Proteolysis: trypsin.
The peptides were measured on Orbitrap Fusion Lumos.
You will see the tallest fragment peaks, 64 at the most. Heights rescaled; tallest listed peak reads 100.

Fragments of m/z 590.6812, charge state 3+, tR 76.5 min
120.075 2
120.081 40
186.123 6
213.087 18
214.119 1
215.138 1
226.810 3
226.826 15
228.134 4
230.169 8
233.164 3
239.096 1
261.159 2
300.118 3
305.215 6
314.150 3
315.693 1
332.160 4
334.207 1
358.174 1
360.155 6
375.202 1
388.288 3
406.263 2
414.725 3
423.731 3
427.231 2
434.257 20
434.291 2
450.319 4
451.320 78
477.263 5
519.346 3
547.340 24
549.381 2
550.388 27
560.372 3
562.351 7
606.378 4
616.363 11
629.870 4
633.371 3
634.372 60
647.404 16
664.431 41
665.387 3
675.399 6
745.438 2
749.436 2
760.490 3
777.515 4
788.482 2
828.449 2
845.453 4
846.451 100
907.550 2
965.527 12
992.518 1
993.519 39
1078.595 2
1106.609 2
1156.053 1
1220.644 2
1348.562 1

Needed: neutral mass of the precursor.
Neutral mass = 3 × (m/z − 1.00728) = 1769.022 Da.

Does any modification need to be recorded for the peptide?
Yes, specifically a TMTpro tag on the N-terminus and a TMTpro tag on K10.

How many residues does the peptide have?
10 residues.

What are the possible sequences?
1) (+304.21)-EISPDFINVK(+304.21)	99%

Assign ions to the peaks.
451.320,y1
550.388,y2
664.431,y3
777.515,y4
434.257,b1
547.340,b2
634.372,b3
846.451,b5
993.519,b6
1106.609,b7
1220.644,b8
434.291,y1-NH3
647.404,y3-NH3
760.490,y4-NH3
907.550,y5-NH3
616.363,b3-H2O
828.449,b5-H2O
406.263,a1
519.346,a2
606.378,a3
965.527,a6
186.123,internal-NV-CO
213.087,internal-PD
214.119,internal-NV
228.134,internal-IN
233.164,internal-FI-CO
261.159,internal-FI
300.118,internal-SPD
360.155,internal-PDF
375.202,internal-FIN
120.081,immonium F
305.215,whole tag

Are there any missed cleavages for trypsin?
Missed sites: 0.